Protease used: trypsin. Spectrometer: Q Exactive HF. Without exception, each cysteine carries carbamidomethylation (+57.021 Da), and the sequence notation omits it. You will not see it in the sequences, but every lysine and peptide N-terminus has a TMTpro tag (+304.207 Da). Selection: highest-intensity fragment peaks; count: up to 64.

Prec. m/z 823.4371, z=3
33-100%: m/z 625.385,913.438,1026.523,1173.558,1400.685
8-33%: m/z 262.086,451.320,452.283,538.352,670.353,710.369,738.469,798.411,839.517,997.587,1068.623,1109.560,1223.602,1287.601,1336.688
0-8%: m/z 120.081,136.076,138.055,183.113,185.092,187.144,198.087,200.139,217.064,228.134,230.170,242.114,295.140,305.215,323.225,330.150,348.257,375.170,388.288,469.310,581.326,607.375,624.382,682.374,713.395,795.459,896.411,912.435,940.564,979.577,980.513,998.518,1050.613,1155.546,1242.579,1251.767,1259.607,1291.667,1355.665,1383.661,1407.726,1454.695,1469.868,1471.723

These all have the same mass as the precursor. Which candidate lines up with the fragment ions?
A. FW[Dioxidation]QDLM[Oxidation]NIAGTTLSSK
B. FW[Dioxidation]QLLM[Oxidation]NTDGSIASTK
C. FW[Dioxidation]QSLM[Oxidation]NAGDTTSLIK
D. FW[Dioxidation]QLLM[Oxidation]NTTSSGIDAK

The answer is A.

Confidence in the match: 0.90
Marked peaks: imm(F) = 120.081, internal NI-CO = 200.139, internal NI = 228.134, internal M[Oxidation]N = 262.086, whole tag = 305.215, internal LM[Oxidation]N = 375.170, y1 = 451.320, b1 = 452.283, y2 = 538.352, y3-H2O = 607.375, y3 = 625.385, b2 = 670.353, y4 = 738.469, b3 = 798.411, y5 = 839.517, b4-NH3 = 896.411, b4 = 913.438, y6 = 940.564, y7-H2O = 979.577, y7 = 997.587, b5 = 1026.523, y8-H2O = 1050.613, y8 = 1068.623, b6-CH4SO = 1109.560, b6-H2O = 1155.546, b6 = 1173.558, b7-CH4SO = 1223.602, a7 = 1259.607, b7 = 1287.601, b8-CH4SO = 1336.688, b8-NH3 = 1383.661, b8 = 1400.685, b9-CH4SO = 1407.726, b9-NH3 = 1454.695, b9 = 1471.723